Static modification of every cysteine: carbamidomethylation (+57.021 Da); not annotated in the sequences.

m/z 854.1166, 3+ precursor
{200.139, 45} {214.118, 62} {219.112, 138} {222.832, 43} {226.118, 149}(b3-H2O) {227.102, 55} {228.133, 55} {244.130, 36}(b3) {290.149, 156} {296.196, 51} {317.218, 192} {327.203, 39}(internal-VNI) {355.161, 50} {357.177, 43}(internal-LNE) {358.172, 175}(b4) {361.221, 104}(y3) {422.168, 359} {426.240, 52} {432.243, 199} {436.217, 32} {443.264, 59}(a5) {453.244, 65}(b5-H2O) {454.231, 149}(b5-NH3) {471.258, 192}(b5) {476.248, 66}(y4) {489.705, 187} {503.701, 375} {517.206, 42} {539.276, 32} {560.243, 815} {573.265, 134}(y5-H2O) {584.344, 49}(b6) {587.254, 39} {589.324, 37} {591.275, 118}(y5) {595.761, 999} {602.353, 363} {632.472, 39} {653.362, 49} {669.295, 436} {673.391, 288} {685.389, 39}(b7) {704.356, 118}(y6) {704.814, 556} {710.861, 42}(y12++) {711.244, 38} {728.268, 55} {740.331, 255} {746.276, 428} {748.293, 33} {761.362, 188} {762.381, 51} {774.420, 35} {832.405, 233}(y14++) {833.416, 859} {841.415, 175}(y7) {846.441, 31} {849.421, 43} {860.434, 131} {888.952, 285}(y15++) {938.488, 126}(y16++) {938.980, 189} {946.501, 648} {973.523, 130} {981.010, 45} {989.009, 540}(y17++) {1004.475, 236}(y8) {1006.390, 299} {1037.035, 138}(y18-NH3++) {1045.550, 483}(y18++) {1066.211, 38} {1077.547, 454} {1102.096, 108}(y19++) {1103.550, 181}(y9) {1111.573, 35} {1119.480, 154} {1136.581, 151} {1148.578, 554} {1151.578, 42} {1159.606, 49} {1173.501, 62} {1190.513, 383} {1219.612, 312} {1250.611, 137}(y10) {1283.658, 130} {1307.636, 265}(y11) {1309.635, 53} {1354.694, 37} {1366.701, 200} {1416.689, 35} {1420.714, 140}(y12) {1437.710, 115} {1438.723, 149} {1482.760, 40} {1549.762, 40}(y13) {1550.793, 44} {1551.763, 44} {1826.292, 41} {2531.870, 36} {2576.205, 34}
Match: GSVNILTVLNELGFVYHIDDVSR 99%
Modifications: none
Explained intensity: 27%
Cleavages seen: 18 of 22
Protein match: Sll1306 protein (sll1306, P73597)
Residues: 183-205
Organism: Synechocystis sp.
Precursor neutral mass: 2559.328 Da
Residues the ladder does not order: G1-V3, V21-R23
Probably mixed in: CPDATSNPYLAFAAMLCAGIDGIK, charge 3, m/z 852.74; its peaks: y3 317.218, y4 432.243, y6 602.353, y7 673.391, b7 746.276, y8 833.416, y9 946.501, b9 1006.390, y10 1077.547, b10 1119.480, y11 1148.578, b11 1190.513, y12 1219.612

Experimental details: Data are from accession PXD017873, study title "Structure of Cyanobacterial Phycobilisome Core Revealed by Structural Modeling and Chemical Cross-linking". The sample was taken from Synechocystis sp. PCC 6803 substr. GT-S. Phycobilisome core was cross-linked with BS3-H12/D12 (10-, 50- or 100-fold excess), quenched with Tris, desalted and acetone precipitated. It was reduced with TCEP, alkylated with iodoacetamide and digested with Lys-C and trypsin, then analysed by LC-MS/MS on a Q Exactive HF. Sample details: treatment: BS3 chemical cross-linking. The protein sample was treated with trypsin for digestion. Mass spectrometer: Q Exactive HF.